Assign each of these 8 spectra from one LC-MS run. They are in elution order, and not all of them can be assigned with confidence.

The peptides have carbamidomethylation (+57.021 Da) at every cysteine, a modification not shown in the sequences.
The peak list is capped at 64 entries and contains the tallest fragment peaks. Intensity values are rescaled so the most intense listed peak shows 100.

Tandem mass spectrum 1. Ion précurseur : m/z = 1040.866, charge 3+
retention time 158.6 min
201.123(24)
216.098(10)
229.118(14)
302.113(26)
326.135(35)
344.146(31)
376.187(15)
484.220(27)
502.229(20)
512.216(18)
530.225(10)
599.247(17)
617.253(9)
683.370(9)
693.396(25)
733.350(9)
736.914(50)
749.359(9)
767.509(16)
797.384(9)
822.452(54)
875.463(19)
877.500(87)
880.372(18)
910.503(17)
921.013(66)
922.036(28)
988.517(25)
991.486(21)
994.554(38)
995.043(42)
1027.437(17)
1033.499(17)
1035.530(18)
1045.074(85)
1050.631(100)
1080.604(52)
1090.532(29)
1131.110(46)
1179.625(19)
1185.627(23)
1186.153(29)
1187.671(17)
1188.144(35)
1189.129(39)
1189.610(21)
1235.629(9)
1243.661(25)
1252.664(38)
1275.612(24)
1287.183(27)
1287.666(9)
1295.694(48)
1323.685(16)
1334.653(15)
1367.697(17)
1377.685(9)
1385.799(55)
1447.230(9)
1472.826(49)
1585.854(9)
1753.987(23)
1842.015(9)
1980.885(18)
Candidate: EVDWSQNTATFSPAISPTHPGEGLVLRPL via the M+1 peak
Reliability: probable, 85%
Not ruled out: EVDWSQ[Deamidated]NTATFSPAISPTHPGEGLVLRPL [outside chance, 5%]
The 1 Da shift has two readings: isotope or deamidation.
Source protein: Glucosamine 6-phosphate N-acetyltransferase (GNPNAT1, Q96EK6) | Location: 16-44 | Protein's organism: Homo sapiens
Labelled peaks (first sequence): a2 at 201.123, int(SQ) at 216.098, b2 at 229.118, int(DW) at 302.113, b3-H2O at 326.135, b3 at 344.146, a4 at 502.229, b4-H2O at 512.216, b4 at 530.225, b5-H2O at 599.247, b5 at 617.253, y13^2+ at 693.396, y14^2+ at 736.914, y7 at 767.509, y17^2+ at 877.500, y18^2+ at 921.013, y19^2+ at 994.554, y20^2+ at 1045.074, y10 at 1050.631, y21^2+ at 1080.604, y22^2+ at 1131.110, y23-NH3^2+ at 1179.625, y11 at 1187.671, y23^2+ at 1188.144, y24-NH3^2+ at 1243.661, y25-NH3^2+ at 1287.183, y25^2+ at 1295.694, y13 at 1385.799, y14 at 1472.826, y17 at 1753.987

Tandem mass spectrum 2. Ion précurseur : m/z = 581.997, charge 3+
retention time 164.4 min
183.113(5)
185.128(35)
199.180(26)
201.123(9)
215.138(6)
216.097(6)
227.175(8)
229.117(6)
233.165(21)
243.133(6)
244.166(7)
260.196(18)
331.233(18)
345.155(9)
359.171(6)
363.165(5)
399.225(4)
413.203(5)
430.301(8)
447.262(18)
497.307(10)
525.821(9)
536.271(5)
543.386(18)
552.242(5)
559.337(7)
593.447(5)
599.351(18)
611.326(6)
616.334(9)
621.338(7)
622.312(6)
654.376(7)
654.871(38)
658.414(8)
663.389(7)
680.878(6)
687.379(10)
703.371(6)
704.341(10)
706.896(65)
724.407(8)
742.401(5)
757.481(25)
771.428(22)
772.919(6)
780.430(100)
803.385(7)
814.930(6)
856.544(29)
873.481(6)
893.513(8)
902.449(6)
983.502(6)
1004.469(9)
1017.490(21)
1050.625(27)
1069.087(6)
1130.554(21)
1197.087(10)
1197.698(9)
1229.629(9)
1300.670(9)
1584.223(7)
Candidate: ALFSQFGHVVDIVALK
Reliability: secure, 99%
Source protein: U2 small nuclear ribonucleoprotein B'' (SNRPB2, P08579) | Location: 29-44 | Protein's organism: Homo sapiens
Labelled peaks: b2 at 185.128, int(DI-CO) at 201.123, int(SQ) at 216.097, int(DI) at 229.117, y2 at 260.196, y3 at 331.233, int(FSQ-H2O) at 345.155, int(FSQ) at 363.165, int(DIVA) at 399.225, y4 at 430.301, y9^2+ at 497.307, y10^2+ at 525.821, y5 at 543.386, y11^2+ at 599.351, y12-H2O^2+ at 654.376, y12-NH3^2+ at 654.871, y6 at 658.414, y13^2+ at 706.896, y7 at 757.481, y14-H2O^2+ at 771.428, y14^2+ at 780.430, y8 at 856.544, y10 at 1050.625, y11 at 1197.698

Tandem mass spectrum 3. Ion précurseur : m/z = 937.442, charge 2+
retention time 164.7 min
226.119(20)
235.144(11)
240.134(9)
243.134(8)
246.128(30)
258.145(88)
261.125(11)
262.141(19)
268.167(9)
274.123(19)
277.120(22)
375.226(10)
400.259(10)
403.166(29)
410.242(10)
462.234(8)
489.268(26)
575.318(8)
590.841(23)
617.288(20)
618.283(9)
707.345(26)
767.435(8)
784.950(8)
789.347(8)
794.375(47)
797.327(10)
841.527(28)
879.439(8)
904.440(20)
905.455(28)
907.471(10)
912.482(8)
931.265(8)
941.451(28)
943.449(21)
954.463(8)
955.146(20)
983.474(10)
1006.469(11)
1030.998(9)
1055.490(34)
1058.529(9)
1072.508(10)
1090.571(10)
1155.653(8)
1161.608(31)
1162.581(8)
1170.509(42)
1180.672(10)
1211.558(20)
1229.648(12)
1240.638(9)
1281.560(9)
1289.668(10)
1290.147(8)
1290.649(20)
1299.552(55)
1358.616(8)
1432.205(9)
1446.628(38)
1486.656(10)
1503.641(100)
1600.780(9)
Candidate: SGLLGFEDNFSSMNLDK
Reliability: secure, 99%
Source protein: Inositol polyphosphate 5-phosphatase OCRL (OCRL, Q01968) | Location: 146-162 | Protein's organism: Homo sapiens
Labelled peaks: b3-H2O at 240.134, b3 at 258.145, y2 at 262.141, int(FE) at 277.120, y3 at 375.226, b5-H2O at 410.242, y4 at 489.268, b6 at 575.318, y6 at 707.345, y7 at 794.375, y8 at 941.451, y9 at 1055.490, y10 at 1170.509, y11-H2O at 1281.560, y11 at 1299.552, y12 at 1446.628, y13 at 1503.641

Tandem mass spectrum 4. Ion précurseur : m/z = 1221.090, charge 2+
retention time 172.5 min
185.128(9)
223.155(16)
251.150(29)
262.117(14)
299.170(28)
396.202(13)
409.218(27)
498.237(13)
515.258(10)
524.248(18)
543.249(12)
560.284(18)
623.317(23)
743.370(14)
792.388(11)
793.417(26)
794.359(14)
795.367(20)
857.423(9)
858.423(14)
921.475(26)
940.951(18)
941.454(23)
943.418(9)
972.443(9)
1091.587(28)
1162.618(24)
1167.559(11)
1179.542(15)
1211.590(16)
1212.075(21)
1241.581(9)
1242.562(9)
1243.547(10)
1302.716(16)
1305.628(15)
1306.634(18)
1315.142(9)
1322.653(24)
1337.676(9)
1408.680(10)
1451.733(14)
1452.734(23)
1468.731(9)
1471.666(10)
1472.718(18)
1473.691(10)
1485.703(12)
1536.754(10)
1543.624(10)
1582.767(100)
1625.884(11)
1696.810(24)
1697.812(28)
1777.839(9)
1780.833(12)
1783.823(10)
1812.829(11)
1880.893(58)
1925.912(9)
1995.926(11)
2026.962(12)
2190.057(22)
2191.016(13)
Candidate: ALNFNPSNPYCAGIQGIVDAYR via the M+1 peak
Reliability: probable, 85%
Source protein: Copine-1 (CPNE1, Q99829) | Location: 356-377 | Protein's organism: Homo sapiens
Labelled peaks: b2 at 185.128, int(NF) at 262.117, b3 at 299.170, y3 at 409.218, y4 at 524.248, b5-NH3 at 543.249, b5 at 560.284, y5 at 623.317, y13^2+ at 743.370, y7 at 793.417, b8 at 858.423, y8 at 921.475, y17^2+ at 940.951, y17^2+ isotope at 941.454, y10 at 1091.587, y11 at 1162.618, p-H2O^2+ at 1211.590, p-NH3^2+ at 1212.075, y12-NH3 at 1305.628, y12-NH3 isotope at 1306.634, y12 at 1322.653, y13 at 1485.703, y14 at 1582.767, y15 at 1696.810, y15 isotope at 1697.812, y16 at 1783.823, y17 at 1880.893

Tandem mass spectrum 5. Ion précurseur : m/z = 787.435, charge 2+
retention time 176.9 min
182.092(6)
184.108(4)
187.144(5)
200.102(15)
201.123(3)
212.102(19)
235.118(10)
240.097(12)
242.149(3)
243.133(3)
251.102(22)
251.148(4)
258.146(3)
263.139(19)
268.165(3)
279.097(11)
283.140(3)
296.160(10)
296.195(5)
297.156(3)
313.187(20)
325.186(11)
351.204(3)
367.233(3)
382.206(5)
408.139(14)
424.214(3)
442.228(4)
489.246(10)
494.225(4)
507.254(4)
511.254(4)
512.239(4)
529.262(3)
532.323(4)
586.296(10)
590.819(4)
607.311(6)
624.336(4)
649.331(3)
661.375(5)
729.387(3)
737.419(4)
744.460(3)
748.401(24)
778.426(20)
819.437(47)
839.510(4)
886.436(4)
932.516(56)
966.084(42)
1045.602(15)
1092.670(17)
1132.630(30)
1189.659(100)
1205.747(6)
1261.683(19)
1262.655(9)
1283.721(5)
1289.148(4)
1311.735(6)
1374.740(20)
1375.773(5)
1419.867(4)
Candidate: QALESILASERLPF
Reliability: secure, 99%
Source protein: Rab3 GTPase-activating protein non-catalytic subunit (RAB3GAP2, Q9H2M9) | Location: 593-606 | Protein's organism: Homo sapiens
Labelled peaks: b2-H2O at 182.092, b2 at 200.102, int(SI) at 201.123, int(LE) at 243.133, y2 at 263.139, b3-NH3 at 296.160, b3 at 313.187, b4-H2O at 424.214, b4 at 442.228, b5-H2O at 511.254, b5-NH3 at 512.239, b5 at 529.262, y4 at 532.323, b11-H2O^2+ at 590.819, b6-H2O at 624.336, y5 at 661.375, b7-H2O at 737.419, y6 at 748.401, p-H2O^2+ at 778.426, y7 at 819.437, y8 at 932.516, y9 at 1045.602, y10 at 1132.630, y11 at 1261.683, b12 at 1311.735, y12 at 1374.740

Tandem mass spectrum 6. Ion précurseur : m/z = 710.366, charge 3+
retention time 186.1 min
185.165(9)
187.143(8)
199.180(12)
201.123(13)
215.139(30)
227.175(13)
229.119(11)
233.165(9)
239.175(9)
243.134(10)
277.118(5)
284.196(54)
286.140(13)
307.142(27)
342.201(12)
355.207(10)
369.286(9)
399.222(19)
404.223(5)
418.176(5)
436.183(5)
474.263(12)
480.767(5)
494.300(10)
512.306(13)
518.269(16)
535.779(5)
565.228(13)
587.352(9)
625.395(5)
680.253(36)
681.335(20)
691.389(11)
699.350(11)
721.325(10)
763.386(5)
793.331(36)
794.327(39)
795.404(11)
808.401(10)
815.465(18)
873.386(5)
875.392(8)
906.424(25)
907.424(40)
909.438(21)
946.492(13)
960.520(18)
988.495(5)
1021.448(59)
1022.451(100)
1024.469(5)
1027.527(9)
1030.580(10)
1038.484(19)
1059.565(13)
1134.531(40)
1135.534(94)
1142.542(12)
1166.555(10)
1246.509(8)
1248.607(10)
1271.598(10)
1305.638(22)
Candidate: DLIEAK[Acetyl]LGILDLLDEECK
Reliability: favoured, 70%
Not ruled out: [Acetyl]-DLIEAKLGILDLLDEECK [outside chance, 15%]
These differ only in where the modification sits.
Source protein: Unconventional myosin-Vb (MYO5B, Q9ULV0) | Location: 498-515 | Protein's organism: Homo sapiens
Labelled peaks (first sequence): a2 at 201.123, b2 at 229.119, int(LGI) at 284.196, y2 at 307.142, b3 at 342.201, int(GILD) at 399.222, y3-H2O at 418.176, y3 at 436.183, y4 at 565.228, y5 at 680.253, y6 at 793.331, y7 at 906.424, y8 at 1021.448, y9 at 1134.531

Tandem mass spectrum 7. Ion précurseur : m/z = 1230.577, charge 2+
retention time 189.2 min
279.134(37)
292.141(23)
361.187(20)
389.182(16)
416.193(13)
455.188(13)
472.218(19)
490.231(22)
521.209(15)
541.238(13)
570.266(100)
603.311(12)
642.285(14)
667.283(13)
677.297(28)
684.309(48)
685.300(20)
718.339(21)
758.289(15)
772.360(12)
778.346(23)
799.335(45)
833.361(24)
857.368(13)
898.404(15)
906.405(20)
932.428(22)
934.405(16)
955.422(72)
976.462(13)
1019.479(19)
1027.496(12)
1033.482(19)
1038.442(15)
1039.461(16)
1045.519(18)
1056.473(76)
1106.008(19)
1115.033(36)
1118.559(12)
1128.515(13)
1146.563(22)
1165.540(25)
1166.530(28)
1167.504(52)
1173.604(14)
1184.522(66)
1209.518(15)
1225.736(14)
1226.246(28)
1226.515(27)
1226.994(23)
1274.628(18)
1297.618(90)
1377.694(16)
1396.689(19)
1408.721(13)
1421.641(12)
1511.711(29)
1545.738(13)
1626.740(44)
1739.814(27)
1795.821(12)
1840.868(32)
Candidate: [Carbamyl]-STPSGFTLDDVIQTGVDNPGHPY
Reliability: secure, 99%
Source protein: Creatine kinase B-type (CKB, P12277) | Location: 46-68 | Protein's organism: Homo sapiens
Labelled peaks: y2 at 279.134, int(PGH) at 292.141, int(PSGF) at 389.182, y3 at 416.193, b5-H2O at 455.188, int(PSGFT) at 490.231, y5 at 570.266, int(PSGFTL) at 603.311, y6-NH3 at 667.283, y6 at 684.309, y7 at 799.335, y8 at 898.404, y9 at 955.422, y10 at 1056.473, y21^2+ at 1115.033, y22^2+ at 1165.540, y11-H2O at 1166.530, y11-NH3 at 1167.504, y11 at 1184.522, y12 at 1297.618, y13 at 1396.689, y14 at 1511.711, y15 at 1626.740, y16 at 1739.814, y17 at 1840.868

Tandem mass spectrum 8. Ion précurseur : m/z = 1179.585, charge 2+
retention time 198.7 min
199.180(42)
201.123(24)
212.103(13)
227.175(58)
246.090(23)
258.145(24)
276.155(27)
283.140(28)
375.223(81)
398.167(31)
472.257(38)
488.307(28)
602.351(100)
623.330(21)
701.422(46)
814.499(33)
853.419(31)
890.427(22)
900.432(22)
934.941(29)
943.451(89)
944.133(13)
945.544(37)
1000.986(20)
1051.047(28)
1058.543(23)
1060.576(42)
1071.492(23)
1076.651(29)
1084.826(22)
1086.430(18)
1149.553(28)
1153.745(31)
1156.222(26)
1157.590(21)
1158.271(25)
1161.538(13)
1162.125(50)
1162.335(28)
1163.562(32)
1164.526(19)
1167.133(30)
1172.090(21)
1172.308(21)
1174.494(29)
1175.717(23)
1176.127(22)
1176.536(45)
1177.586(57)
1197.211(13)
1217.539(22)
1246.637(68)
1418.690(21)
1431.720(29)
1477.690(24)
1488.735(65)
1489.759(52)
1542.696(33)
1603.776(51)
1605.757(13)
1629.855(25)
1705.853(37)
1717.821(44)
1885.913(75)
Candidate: LLMNPANDGGQWDMLVNIVEK via the M+1 peak
Reliability: probable, 90%
Source protein: Bleomycin hydrolase (BLMH, Q13867) | Location: 136-156 | Protein's organism: Homo sapiens
Labelled peaks: a2 at 199.180, int(NP) at 212.103, b2 at 227.175, int(MN) at 246.090, y2-H2O at 258.145, y2 at 276.155, int(NPA) at 283.140, y3 at 375.223, int(PAND) at 398.167, b4 at 472.257, y4 at 488.307, y5 at 602.351, b6-NH3 at 623.330, y6 at 701.422, y7 at 814.499, y17-NH3^2+ at 934.941, y17^2+ at 943.451, y8 at 945.544, y9 at 1060.576, y10 at 1246.637, y12 at 1431.720, y13 at 1488.735, y14 at 1603.776, y15 at 1717.821, y17 at 1885.913

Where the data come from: The biological material was derived from Homo sapiens. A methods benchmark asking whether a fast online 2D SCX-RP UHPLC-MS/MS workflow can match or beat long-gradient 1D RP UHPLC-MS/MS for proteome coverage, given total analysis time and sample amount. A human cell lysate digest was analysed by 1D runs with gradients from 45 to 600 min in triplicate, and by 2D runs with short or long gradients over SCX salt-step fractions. The sample: material: cell lysate tryptic digest; method: 1D RP UHPLC-MS/MS, 240 min gradient. Ions fragmented via HCD.